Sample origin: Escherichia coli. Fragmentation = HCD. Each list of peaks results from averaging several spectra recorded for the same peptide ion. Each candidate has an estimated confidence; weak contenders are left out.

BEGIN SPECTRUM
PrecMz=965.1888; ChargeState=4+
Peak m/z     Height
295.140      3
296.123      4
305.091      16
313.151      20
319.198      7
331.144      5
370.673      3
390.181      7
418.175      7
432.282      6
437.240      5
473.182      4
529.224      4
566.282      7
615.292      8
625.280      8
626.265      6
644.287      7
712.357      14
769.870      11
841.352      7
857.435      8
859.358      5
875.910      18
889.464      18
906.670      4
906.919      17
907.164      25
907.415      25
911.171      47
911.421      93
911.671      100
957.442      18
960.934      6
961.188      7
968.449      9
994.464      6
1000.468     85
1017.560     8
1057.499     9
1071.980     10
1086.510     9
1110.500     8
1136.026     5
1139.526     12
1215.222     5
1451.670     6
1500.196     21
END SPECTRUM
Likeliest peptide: DTPQSC(+57.02)GLPPIEEYKNDYPDDYNEKAEQELTAK
Estimated confidence: highly likely
PTMs: carbamidomethylation on C6
Elemental formula: C166H249N41O63S
Theoretical neutral mass: 3856.7262 Da
Intensity explained: 85%
Source protein: Glycerol-3-phosphate transporter (glpT, P08194)
Residues: 210-242
Species: Escherichia coli
Order taken from the database: D1-T2, P3-Q4, C6-L8, P10-Y14, N16-D17, P19-D20, Y22-E24, A26-E29, T31-K33
Labelled peaks: 295.140 (internal PQS-H2O) | 296.123 (b(3)-H2O) | 305.091 (internal SC(+57.02)G) | 313.151 (internal PQS) | 319.198 (y(3)) | 331.144 (internal C(+57.02)GL) | 418.175 (internal SC(+57.02)GL) | 432.282 (y(4)) | 437.240 (internal PPIE) | 473.182 (internal PQSC(+57.02)) | 529.224 (b(5)) | 566.282 (internal PPIEE) | 712.357 (y(12) 2+) | 769.870 (y(13) 2+) | 841.352 (b(8)-H2O) | 859.358 (b(8)) | 875.910 (y(15) 2+) | 889.464 (y(8)) | 906.919 (b(16)-NH3 2+) | 907.415 (b(16)-NH3 2+ M+1) | 911.171 (y(31) 4+) | 911.421 (y(31) 4+ M+1) | 911.671 (y(31) 4+ M+2) | 957.442 (y(16) 2+) | 960.934 (p-NH3 4+) | 961.188 (p-NH3 4+ M+1) | 1000.468 (y(25) 3+) | 1017.560 (y(9)) | 1071.980 (y(18) 2+) | 1110.500 (y(28) 3+) | 1136.026 (y(19) 2+) | 1139.526 (y(29) 3+) | 1451.670 (y(24) 2+) | 1500.196 (y(25) 2+)